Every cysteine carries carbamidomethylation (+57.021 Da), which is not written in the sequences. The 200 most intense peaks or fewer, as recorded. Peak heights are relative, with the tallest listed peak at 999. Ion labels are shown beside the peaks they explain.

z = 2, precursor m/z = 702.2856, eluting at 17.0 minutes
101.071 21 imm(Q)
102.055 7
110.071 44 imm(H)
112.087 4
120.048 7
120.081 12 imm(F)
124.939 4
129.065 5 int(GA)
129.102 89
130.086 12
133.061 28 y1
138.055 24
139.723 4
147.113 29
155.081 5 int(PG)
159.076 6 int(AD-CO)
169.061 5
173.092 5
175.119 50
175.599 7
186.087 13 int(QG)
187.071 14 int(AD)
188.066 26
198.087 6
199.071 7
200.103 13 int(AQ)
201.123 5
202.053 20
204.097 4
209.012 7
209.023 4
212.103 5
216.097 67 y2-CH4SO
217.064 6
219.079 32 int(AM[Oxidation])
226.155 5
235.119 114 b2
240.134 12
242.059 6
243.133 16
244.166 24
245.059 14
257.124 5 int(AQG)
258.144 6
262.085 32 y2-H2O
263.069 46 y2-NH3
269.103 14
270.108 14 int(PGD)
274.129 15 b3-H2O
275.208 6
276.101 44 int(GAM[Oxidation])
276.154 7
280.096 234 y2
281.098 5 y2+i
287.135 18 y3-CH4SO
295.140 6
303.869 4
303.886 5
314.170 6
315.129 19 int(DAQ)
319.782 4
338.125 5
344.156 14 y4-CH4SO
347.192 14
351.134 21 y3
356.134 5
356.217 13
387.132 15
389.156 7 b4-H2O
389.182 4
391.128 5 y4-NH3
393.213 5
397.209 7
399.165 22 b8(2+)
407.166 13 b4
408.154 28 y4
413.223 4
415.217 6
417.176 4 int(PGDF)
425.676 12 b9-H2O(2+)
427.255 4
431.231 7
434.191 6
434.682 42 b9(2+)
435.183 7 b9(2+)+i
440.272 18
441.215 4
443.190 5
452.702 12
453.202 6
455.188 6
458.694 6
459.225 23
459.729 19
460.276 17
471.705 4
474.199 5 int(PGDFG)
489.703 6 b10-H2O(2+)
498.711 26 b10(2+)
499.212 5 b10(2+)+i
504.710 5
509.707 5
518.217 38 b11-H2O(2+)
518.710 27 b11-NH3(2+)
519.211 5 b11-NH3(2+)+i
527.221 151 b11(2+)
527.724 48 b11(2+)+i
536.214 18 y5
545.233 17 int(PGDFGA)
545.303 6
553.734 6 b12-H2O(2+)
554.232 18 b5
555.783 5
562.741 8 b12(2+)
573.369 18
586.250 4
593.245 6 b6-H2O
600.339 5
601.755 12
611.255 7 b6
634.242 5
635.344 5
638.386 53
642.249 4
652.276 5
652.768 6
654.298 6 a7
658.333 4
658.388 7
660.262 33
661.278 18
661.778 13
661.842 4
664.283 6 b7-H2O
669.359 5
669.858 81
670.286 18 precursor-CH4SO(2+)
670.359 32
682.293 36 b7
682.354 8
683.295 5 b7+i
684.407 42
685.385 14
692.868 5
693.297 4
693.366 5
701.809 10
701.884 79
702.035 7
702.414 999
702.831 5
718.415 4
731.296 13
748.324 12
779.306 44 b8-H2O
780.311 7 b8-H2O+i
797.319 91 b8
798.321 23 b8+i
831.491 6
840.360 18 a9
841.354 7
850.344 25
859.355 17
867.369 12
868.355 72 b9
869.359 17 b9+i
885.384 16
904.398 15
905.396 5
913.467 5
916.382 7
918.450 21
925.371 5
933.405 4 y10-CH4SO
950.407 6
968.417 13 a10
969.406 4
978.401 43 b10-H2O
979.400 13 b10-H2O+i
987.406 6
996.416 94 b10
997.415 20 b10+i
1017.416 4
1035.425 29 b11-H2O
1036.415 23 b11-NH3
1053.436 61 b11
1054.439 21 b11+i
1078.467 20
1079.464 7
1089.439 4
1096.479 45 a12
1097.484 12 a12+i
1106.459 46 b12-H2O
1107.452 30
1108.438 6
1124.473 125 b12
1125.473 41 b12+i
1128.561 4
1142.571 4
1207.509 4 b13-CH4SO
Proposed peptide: HPGDFGADAQGAM[Oxidation]N (almost certain, 99%)
Chemical formula: C57H82N18O22S | Mass error: -0.4 ppm | Bond coverage: 11 of 13 | Protein match: Myoglobin (MB, P02144) | Location: 120-133 | Neutral mass: 1402.557 Da | Cleavage: one end was not made by the enzyme | Stretches of unproven order: H1-P2, G3-D4

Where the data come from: Sample from Homo sapiens. Sample details: material: right atrium biopsy; clinical group: mitral valve regurgitation; fraction: 9. Enzyme used for proteolysis: trypsin. Spectra were recorded on Q Exactive using HCD fragmentation.